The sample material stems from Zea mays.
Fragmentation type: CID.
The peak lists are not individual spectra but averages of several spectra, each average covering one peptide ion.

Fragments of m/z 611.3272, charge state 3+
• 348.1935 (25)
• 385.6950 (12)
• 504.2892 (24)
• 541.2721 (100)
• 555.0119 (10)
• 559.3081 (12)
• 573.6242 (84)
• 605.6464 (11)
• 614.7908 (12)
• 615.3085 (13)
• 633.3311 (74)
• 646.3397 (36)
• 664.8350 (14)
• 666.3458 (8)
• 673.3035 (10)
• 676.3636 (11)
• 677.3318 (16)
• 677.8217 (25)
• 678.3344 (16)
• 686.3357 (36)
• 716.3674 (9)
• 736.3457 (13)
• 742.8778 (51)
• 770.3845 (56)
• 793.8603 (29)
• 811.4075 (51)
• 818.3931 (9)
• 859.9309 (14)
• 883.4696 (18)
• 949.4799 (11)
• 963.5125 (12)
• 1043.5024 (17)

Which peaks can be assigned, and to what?
- y(4), 504.29
- y(5) +E, 633.33
- y(6) +H, 770.38
- y(6)^2, 385.70
- y(7) +I, 883.47
- y(8) +C(cam), 1043.50
- y(11)^2 +QSL, 686.34
- y(12)^2 +I, 742.88
- y(13)^2 +H, 811.41
- y(13)^3, 541.27
- y(14)^2 +P, 859.93
- y(14)^3, 573.62
- b(3) +LPH, 348.19
- b(6) +IQS, 676.36
- b(8) +LC(cam), 949.48
- b(11)^2 +IHE, 664.84
- y(11)-H2O^2, 677.33
- y(11)-NH3^2, 677.82
- prec-NH3^3, 605.65
- y(11)-NH3^2 M+1, 678.33

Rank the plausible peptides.
LPHIQSLC(cam)IHEMVVR
Confidence: very strong, 99%